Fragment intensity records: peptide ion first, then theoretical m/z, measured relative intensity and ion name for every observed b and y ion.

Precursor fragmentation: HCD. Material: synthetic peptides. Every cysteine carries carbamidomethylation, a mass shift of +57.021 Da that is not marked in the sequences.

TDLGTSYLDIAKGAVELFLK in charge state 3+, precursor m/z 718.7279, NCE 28
147.11;6.29 <y1>
217.08;41.26 <b2>
260.20;11.91 <y2>
330.17;12.61 <b3>
407.27;2.80 <y3>
708.93;10.31 <y13++>
790.46;16.17 <y14++>
833.97;33.37 <y15++>
876.52;17.93 <y8>
884.50;20.81 <y16++>
913.01;100.00 <y17++>
947.99;18.12 <b18++>
969.55;61.08 <y18++>
1027.06;11.39 <y19++>
1075.65;4.79 <y10>

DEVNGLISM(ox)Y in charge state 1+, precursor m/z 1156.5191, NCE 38
182.08;1.54 <y1>
245.08;100.00 <b2>
329.12;26.07 <y2>
344.15;27.10 <b3>
416.15;42.38 <y3>
458.19;3.73 <b4>
515.21;61.13 <b5>
529.23;11.35 <y4>
628.29;7.35 <b6>

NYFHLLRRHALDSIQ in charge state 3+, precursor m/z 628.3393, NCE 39
147.08;65.77 <y1>
260.16;2.11 <y2>
278.11;9.14 <b2>
425.18;5.25 <b3>
548.30;4.58 <y9++>
550.81;3.08 <b8++>
562.24;5.69 <b4>
619.34;2.98 <b9++>
646.34;8.58 <y6>
654.86;4.11 <b10++>
675.32;2.53 <b5>
711.40;6.14 <b11++>
729.92;3.79 <y12++>
768.91;100.00 <b12++>
788.41;2.37 <b6>
812.43;13.79 <b13++>
868.97;1.81 <b14++>
944.51;2.10 <b7>
1095.60;2.63 <y9>
1100.61;1.77 <b8>

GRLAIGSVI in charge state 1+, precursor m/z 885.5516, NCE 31
214.13;80.81 <b2>
327.21;23.77 <b3>
375.22;14.92 <y4>
398.25;53.12 <b4>
488.31;31.32 <y5>
511.34;44.53 <b5>
568.36;16.64 <b6>
655.39;46.44 <b7>
754.46;100.00 <b8>

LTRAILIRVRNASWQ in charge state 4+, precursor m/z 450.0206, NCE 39
147.08;100.00 <y1>
186.12;5.07 <b3++>
215.14;21.98 <b2>
371.24;20.35 <b3>
398.27;19.48 <b10+++>
436.29;27.49 <b11+++>
442.28;34.28 <b4>
459.96;11.35 <b12+++>
469.32;14.93 <b8++>
488.98;43.48 <b13+++>
528.31;6.32 <y13+++>
551.00;44.92 <b14+++>
555.36;43.43 <b5>
562.00;42.63 <y14+++>
596.90;7.94 <b10++>
621.86;21.67 <y10++>
668.45;43.53 <b6>
678.40;6.60 <y11++>
689.44;13.18 <b12++>
713.92;14.36 <y12++>
732.96;13.68 <b13++>
781.53;7.60 <b7>

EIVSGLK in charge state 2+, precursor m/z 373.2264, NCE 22
147.11;8.21 <y1>
202.63;0.26 <y4++>
243.13;4.59 <b2>
252.16;22.57 <y5++>
260.20;2.41 <y2>
308.71;1.13 <y6++>
317.22;20.86 <y3>
342.20;0.28 <b3>
404.25;100.00 <y4>
503.32;69.19 <y5>
616.40;1.38 <y6>